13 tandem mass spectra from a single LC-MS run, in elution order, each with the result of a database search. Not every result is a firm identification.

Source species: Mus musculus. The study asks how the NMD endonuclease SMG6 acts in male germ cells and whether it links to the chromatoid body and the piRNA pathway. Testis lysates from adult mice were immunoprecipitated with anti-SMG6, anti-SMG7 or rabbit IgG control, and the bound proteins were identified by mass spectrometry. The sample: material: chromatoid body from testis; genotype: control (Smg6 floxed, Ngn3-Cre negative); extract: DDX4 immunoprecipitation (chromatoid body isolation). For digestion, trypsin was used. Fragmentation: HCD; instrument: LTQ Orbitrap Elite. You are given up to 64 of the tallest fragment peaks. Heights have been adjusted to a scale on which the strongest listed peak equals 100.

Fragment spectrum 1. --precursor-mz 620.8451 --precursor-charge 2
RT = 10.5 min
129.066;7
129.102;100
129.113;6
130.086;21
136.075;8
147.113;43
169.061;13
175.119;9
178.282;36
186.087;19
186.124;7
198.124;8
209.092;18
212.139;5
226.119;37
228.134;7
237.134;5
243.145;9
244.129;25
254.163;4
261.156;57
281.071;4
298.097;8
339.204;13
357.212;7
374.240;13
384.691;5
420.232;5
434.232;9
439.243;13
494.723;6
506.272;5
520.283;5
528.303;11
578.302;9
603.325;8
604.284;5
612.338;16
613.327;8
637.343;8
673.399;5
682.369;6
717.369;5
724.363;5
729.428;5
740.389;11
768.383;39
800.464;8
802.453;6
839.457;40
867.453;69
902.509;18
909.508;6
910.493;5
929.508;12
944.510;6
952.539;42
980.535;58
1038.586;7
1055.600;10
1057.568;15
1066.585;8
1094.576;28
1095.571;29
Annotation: 147.113 (y1 +K); 261.156 (y2 +N); 374.240 (y3 +L); 802.453 (y7); 1055.600 (y9 +PR); 528.303 (y9++); 186.087 (b2 +GQ); 439.243 (b4 +PR); 637.343 (b6 +PT); 768.383 (b7 +M); 384.691 (b7++); 867.453 (b8 +V); 434.232 (b8++); 980.535 (b9 +L); 1094.576 (b10 +N); 129.102 (y1-H2O); 130.086 (y1-NH3); 243.145 (y2-H2O); 244.129 (y2-NH3); 357.212 (y3-NH3); 1038.586 (y9-NH3); 169.061 (b2-NH3); 740.389 (a7); 839.457 (a8); 952.539 (a9); 1066.585 (a10); 612.338 (prec-NH3++); 198.124 (internal-QP-CO); 226.119 (internal-QP); 228.134 (internal-LN); 254.163 (internal-PR); 682.369 (internal-PRPTMV); 129.113 (Imm-R); 1095.571 (b10 isotope)
Top hit: GQPRPTMVLNK [0.99]

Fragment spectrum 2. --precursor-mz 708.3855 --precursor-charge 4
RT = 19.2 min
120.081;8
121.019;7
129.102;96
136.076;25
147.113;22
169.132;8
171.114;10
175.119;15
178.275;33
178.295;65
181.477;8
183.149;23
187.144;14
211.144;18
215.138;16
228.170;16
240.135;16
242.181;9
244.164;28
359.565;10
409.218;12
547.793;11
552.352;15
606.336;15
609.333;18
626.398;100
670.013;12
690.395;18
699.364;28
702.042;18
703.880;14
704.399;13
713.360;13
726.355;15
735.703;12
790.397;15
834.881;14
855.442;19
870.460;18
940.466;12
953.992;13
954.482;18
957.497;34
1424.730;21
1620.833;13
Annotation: 175.119 (y1 +R); 626.398 (y6); 870.460 (y8 +ED); 957.497 (y9 +S); 1424.730 (y13); 228.170 (b2 +KV); 855.442 (b7); 547.793 (b10++ +PAA); 735.703 (b20+++); 940.466 (y9-NH3); 211.144 (b2-NH3); 703.880 (prec-H2O++++); 240.135 (internal-PAA); 552.352 (internal-PAAAKL); 120.081 (Imm-F)
Top hit: KVQFSQHPAAAKLPLEQSEDPAGLIR [0.90]

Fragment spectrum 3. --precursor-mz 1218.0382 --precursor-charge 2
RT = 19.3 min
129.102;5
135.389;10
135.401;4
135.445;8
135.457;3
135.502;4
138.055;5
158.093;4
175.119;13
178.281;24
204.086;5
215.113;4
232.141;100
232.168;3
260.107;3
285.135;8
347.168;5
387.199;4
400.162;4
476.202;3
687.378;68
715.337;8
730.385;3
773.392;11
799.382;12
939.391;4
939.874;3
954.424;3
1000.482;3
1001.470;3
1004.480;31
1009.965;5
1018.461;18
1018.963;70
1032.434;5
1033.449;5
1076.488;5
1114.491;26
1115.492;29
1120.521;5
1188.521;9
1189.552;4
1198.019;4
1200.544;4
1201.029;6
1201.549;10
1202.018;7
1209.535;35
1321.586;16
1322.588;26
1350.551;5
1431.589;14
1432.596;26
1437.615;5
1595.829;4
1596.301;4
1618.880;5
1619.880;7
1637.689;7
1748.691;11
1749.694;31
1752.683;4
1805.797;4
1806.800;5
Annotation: 175.119 (y1 +R); 232.141 (y2 +G); 347.168 (y3 +D); 687.378 (y7); 1004.480 (y10 +AMD); 1321.586 (y13 +AMD); 954.424 (y18++); 1018.461 (y19++ +K); 285.135 (b2 +FH); 400.162 (b3 +D); 799.382 (b6 +KRD); 1114.491 (b9 +AED); 1431.589 (b12 +AMD); 1748.691 (b15 +AMD); 158.093 (y1-NH3); 215.113 (y2-NH3); 1209.535 (prec-NH3++); 1115.492 (b9 isotope); 1322.588 (y13 isotope)
Top hit: FHDKRDAEDAMDAMDGAVLDGR [0.90]

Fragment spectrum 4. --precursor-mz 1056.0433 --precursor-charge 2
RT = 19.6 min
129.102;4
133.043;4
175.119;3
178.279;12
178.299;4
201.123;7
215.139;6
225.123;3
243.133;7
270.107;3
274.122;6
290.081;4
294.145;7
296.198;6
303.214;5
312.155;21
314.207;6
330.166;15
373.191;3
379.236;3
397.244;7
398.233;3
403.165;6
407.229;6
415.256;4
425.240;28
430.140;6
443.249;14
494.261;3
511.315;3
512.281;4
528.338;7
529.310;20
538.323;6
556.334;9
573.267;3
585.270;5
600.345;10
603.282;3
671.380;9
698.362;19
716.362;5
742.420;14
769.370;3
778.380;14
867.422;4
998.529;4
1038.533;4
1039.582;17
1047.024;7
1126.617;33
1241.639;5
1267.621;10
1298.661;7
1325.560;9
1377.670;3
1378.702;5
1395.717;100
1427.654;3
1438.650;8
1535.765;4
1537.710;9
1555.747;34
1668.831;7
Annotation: 303.214 (y2 +RK); 529.310 (y4 +PE); 600.345 (y5 +A); 671.380 (y6 +A); 742.420 (y7 +A); 1039.582 (y10 +PTV); 1126.617 (y11 +S); 1241.639 (y12 +D); 1298.661 (y13 +G); 1395.717 (y14 +P); 698.362 (y14++); 1555.747 (y15 +C(+57.02)); 778.380 (y15++); 1668.831 (y16 +L); 243.133 (b2 +EL); 330.166 (b3 +S); 443.249 (b4 +L); 556.334 (b5 +L); 716.362 (b6 +C(+57.02)); 129.102 (y1-H2O); 512.281 (y4-NH3); 1378.702 (y14-NH3); 769.370 (y15-H2O++); 225.123 (b2-H2O); 312.155 (b3-H2O); 425.240 (b4-H2O); 538.323 (b5-H2O); 215.139 (a2); 415.256 (a4); 528.338 (a5); 1047.024 (prec-H2O++); 201.123 (internal-LS); 270.107 (internal-PGD); 274.122 (internal-LC(+57.02)); 296.198 (internal-LSL-H2O); 314.207 (internal-LSL); 430.140 (internal-C(+57.02)PGD); 133.043 (Imm-C(cam))
Top hit: ELSLLC(+57.02)PGDSPTVAAAPERK [0.99]

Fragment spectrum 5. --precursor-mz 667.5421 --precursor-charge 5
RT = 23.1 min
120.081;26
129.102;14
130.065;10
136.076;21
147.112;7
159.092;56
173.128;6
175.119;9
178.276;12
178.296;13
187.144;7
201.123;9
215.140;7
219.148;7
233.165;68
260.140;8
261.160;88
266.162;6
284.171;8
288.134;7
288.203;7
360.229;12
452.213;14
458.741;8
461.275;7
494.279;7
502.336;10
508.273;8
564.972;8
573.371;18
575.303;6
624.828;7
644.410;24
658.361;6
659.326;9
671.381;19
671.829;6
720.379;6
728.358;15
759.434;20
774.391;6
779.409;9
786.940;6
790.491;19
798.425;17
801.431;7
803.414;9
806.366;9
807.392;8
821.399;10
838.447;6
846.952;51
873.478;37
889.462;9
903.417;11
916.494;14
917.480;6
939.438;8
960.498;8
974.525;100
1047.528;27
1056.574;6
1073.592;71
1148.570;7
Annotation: 147.112 (y1 +K); 284.171 (y2 +H); 806.366 (y6); 903.417 (y7 +P); 452.213 (y7++); 720.379 (y12++); 798.425 (y14++ +GV); 846.952 (y15++ +P); 564.972 (y15+++); 215.140 (b2 +LT); 779.409 (b6); 458.741 (b7++ +H); 508.273 (b8++ +V); 728.358 (b11++ +YYN); 821.399 (b12++ +W); 129.102 (y1-H2O); 266.162 (y2-H2O); 838.447 (y15-NH3++); 187.144 (a2); 136.076 (Imm-Y); 159.092 (Imm-W)
Top hit: LTYKLC(+57.02)HVYYNWPGVIRVPAPC(+57.02)QYAHK [0.90]
Likely interfering peptide: WTSASMPWAAVK/2 at m/z 667.83, with 288.134 (b2); 889.462 (y8); 960.498 (y9); 1047.528 (y10); 1148.570 (y11)

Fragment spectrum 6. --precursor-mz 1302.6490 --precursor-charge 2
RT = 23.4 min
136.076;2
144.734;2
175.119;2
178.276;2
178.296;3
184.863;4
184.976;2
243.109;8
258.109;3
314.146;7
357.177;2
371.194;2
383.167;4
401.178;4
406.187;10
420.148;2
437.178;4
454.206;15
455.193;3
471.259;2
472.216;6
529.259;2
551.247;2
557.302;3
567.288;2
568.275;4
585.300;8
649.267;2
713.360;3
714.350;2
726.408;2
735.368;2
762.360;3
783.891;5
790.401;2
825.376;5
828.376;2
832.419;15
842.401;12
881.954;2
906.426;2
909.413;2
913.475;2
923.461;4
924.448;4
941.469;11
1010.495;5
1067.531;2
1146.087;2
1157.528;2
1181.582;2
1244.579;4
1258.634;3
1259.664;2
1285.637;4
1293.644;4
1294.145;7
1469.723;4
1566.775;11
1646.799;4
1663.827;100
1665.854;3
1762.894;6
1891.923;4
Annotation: 175.119 (y1 +R); 406.187 (y3 +AC(+57.02)); 649.267 (y5 +QD); 762.360 (y6 +L); 1157.528 (y9 +FTF); 1244.579 (y10 +S); 1469.723 (y12 +PK); 735.368 (y12++); 1566.775 (y13 +P); 783.891 (y13++); 1663.827 (y14 +P); 832.419 (y14++); 1762.894 (y15 +V); 881.954 (y15++); 1891.923 (y16 +E); 1010.495 (y17++ +Q); 1146.087 (y20++ +SAI); 243.109 (b2 +NQ); 314.146 (b3 +A); 401.178 (b4 +S); 472.216 (b5 +A); 585.300 (b6 +I); 713.360 (b7 +Q); 842.401 (b8 +E); 941.469 (b9 +V); 1646.799 (y14-NH3); 383.167 (b4-H2O); 454.206 (b5-H2O); 455.193 (b5-NH3); 567.288 (b6-H2O); 568.275 (b6-NH3); 825.376 (b8-NH3); 923.461 (b9-H2O); 924.448 (b9-NH3); 557.302 (a6); 913.475 (a9); 1293.644 (prec-H2O++); 1294.145 (prec-NH3++); 258.109 (internal-QE); 357.177 (internal-QEV); 371.194 (internal-IQE)
Top hit: NQASAIQEVPPPKSFTFLQDAC(+57.02)R [0.99]

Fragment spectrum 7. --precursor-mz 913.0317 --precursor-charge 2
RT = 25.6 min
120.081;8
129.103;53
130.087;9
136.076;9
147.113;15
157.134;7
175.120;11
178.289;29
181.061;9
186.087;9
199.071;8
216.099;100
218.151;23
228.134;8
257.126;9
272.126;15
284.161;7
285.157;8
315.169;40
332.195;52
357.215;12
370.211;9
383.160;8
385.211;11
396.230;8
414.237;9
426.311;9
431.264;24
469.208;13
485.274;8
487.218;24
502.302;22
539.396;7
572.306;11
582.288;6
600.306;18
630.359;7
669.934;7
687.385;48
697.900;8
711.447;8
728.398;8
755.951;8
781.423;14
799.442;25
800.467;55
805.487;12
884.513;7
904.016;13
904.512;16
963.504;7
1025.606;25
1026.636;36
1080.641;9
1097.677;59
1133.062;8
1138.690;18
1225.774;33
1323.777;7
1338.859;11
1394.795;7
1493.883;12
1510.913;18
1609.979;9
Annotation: 147.113 (y1 +K); 218.151 (y2 +A); 332.195 (y3 +N); 431.264 (y4 +V); 502.302 (y5 +A); 630.359 (y6 +Q); 687.385 (y7 +G); 800.467 (y8 +L); 1026.636 (y10 +LI); 1097.677 (y11 +A); 1225.774 (y12 +K); 1338.859 (y13 +L); 669.934 (y13++); 1510.913 (y15 +GD); 755.951 (y15++); 1609.979 (y16 +V); 805.487 (y16++); 216.099 (b2 +SQ); 315.169 (b3 +V); 487.218 (b5 +GD); 600.306 (b6 +L); 728.398 (b7 +K); 799.442 (b8 +A); 1025.606 (b10 +LI); 1138.690 (b11 +L); 1323.777 (b13 +GQ); 1394.795 (b14 +A); 697.900 (b14++); 1493.883 (b15 +V); 129.103 (y1-H2O); 130.087 (y1-NH3); 414.237 (y4-NH3); 485.274 (y5-NH3); 1080.641 (y11-NH3); 199.071 (b2-NH3); 469.208 (b5-H2O); 582.288 (b6-H2O); 781.423 (b8-H2O); 572.306 (a6); 904.512 (prec-NH3++); 186.087 (internal-GQ); 228.134 (internal-QV); 257.126 (internal-GQA); 272.126 (internal-VGD); 285.157 (internal-QVG); 357.215 (internal-DLK); 370.211 (internal-LGQA); 385.211 (internal-VGDL); 426.311 (internal-LKAL)
Top hit: SQVGDLKALILGQAVNAK [0.99]

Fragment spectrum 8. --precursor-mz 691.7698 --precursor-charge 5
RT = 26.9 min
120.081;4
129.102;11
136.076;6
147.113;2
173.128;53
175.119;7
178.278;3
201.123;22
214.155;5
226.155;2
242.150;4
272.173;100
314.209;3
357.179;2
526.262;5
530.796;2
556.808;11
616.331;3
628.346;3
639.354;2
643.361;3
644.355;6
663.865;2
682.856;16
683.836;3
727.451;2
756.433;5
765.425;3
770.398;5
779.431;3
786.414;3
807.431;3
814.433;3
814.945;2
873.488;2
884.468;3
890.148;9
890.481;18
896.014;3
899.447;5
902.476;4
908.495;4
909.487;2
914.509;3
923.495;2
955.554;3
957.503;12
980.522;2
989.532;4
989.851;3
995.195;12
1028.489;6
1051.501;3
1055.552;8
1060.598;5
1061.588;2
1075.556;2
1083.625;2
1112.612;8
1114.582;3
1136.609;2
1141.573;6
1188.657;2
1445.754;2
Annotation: 175.119 (y1 +R); 272.173 (y2 +P); 628.346 (y5 +LQD); 756.433 (y6 +K); 914.509 (y8 +GT); 663.865 (y12++); 980.522 (y25+++); 201.123 (b2 +SL); 314.209 (b3 +L); 814.433 (b14-H2O++); 173.128 (a2); 214.155 (internal-QL-CO); 226.155 (internal-KP); 242.150 (internal-QL); 357.179 (internal-LQD); 136.076 (Imm-Y)
Top hit: SLLSDPTYRELIEQLQNKPSDLGTKLQDPR [0.90]

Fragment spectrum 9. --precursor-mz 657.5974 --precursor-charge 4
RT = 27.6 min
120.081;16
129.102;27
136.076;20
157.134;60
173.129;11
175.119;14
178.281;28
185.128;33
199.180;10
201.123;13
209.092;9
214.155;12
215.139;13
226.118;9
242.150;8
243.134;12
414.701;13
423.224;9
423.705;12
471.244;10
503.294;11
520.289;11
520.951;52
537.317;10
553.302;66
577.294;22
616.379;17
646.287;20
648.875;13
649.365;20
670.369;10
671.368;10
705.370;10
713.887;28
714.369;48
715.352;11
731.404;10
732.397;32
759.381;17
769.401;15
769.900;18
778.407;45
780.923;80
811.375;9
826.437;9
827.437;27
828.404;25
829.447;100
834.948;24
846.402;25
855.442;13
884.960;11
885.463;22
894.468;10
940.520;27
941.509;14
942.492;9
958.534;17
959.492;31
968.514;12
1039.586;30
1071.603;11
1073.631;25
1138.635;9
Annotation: 577.294 (y7); 827.437 (y9 +IH); 940.520 (y10 +I); 1039.586 (y11 +V); 670.369 (y14++ +NSV); 713.887 (y15++ +S); 778.407 (y16++ +E); 834.948 (y17++ +I); 553.302 (y22++++); 646.287 (b5); 846.402 (b7 +IS); 423.705 (b7++); 959.492 (b8 +L); 129.102 (y1-H2O); 705.370 (y15-NH3++); 769.401 (y16-H2O++); 769.900 (y16-NH3++); 826.437 (y17-NH3++); 414.701 (b7-H2O++); 471.244 (b8-H2O++)
Top hit: C(+57.02)KEEVISLIESNSVVIIHGATGSGK [0.90]

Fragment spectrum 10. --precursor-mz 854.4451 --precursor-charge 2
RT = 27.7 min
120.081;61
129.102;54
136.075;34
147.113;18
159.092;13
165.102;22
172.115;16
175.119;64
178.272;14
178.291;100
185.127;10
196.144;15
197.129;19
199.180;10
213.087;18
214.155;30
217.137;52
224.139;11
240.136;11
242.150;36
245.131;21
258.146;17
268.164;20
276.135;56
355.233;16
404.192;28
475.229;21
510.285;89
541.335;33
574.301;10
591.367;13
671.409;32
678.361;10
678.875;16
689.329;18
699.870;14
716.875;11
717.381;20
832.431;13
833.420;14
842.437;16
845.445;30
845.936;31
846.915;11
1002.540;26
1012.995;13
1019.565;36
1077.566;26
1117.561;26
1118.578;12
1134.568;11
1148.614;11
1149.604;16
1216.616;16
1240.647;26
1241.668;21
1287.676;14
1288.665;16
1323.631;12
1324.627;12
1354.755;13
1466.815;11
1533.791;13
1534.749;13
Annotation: 175.119 (y1 +R); 591.367 (y4 +FLR); 1019.565 (y8); 510.285 (y8++); 1134.568 (y9 +D); 716.875 (y12++ +QAV); 276.135 (b2 +FQ); 404.192 (b3 +Q); 475.229 (b4 +A); 574.301 (b5 +V); 689.329 (b6 +D); 1533.791 (b13); 832.431 (y6-NH3); 1002.540 (y8-NH3); 1117.561 (y9-NH3); 1216.616 (y10-NH3); 1287.676 (y11-NH3); 845.445 (prec-H2O++); 845.936 (prec-NH3++); 120.081 (Imm-F)
Top hit: FQQAVDAVEEFLRR [0.99]

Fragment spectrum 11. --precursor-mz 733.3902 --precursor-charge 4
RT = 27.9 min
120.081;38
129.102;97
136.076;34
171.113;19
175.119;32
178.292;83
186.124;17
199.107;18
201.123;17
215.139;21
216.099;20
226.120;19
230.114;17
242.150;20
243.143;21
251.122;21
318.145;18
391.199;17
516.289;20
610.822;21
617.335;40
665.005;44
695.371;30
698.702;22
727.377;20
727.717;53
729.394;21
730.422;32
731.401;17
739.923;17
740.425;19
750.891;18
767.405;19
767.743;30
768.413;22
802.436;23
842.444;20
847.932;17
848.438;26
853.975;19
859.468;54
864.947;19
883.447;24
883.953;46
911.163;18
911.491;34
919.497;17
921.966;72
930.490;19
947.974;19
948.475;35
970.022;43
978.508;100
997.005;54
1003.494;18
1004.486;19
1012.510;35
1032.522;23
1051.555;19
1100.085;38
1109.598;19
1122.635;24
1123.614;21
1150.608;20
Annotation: 175.119 (y1 +R); 516.289 (y5); 617.335 (y6 +T); 730.422 (y7 +I); 859.468 (y8 +E); 1109.598 (y10 +HL); 739.923 (y13++ +LKQ); 853.975 (y15++ +DL); 919.497 (y16++ +M); 970.022 (y17++ +T); 1051.555 (y18++ +Y); 1100.085 (y19++ +P); 1150.608 (y20++ +T); 767.405 (y20+++); 199.107 (b2 +TP); 842.444 (y8-NH3); 610.822 (y11-NH3++); 731.401 (y13-NH3++); 171.113 (a2); 216.099 (internal-TGG); 318.145 (internal-PGY); 136.076 (Imm-Y); 740.425 (y13++ isotope); 767.743 (y20+++ isotope)
Top hit: TPGYVITPYTMDLLKQHLEITGGQVR [0.99]

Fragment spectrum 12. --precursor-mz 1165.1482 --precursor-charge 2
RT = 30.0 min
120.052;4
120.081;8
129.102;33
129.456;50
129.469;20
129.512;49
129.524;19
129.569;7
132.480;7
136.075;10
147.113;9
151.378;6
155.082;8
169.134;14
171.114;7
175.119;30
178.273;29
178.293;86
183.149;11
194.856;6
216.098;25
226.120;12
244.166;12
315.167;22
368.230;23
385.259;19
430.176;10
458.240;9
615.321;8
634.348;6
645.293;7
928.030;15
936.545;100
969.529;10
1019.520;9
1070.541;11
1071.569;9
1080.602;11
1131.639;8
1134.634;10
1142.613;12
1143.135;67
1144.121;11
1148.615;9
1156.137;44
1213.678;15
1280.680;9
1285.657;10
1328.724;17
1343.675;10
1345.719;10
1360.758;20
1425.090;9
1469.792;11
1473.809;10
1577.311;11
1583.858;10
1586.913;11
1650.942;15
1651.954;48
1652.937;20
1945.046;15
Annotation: 175.119 (y1 +R); 385.259 (y3 +PL); 1131.639 (y10); 1360.758 (y12 +QT); 1586.913 (y14 +LI); 936.545 (y16++ +RE); 171.114 (b2 +IG); 969.529 (b9); 1285.657 (b12 +QTS); 1469.792 (b14 +AL); 1583.858 (b15 +N); 1945.046 (b18 +FLT); 368.230 (y3-NH3); 928.030 (y16-NH3++); 1071.569 (y19-NH3++); 634.348 (b12-H2O++); 244.166 (a3); 1156.137 (prec-H2O++); 120.081 (Imm-F)
Top hit: IGTADRELIQTSALNFLTPLR [0.99]

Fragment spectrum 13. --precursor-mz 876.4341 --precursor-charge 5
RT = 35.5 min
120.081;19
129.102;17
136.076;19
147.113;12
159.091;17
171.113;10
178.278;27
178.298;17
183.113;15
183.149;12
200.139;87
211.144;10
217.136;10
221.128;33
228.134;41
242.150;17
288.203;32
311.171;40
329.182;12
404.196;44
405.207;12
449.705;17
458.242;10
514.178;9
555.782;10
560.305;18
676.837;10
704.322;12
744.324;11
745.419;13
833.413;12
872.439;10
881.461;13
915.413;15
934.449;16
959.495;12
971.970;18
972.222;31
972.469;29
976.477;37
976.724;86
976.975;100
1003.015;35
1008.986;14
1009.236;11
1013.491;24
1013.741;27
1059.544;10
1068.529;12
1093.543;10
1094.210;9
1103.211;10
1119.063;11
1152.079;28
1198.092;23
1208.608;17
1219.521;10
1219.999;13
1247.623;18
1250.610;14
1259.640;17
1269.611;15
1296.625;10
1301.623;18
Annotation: 147.113 (y1 +K); 560.305 (y5); 833.413 (y7 +C(+57.02)I); 934.449 (y8 +T); 1152.079 (y21++); 1208.608 (y22++ +L); 1301.623 (y35+++); 228.134 (b2 +NL); 329.182 (b3 +T); 129.102 (y1-H2O); 1250.610 (y23-NH3++); 311.171 (b3-H2O); 458.242 (b4-H2O); 200.139 (a2); 514.178 (internal-PGDED); 120.081 (Imm-F)
Top hit: NLTFPGDEDLSEKMFHTLGELETVRLDGEGITC(+57.02)IGNLEK [0.60] or something else [0.40]
Likely interfering peptide: GALQYLVPILTQTLTKQDENDDDDDWNPC(+57.02)K/4 at m/z 877.17, with 242.150 (b3); 404.196 (y3); 704.322 (y5); 745.419 (b7)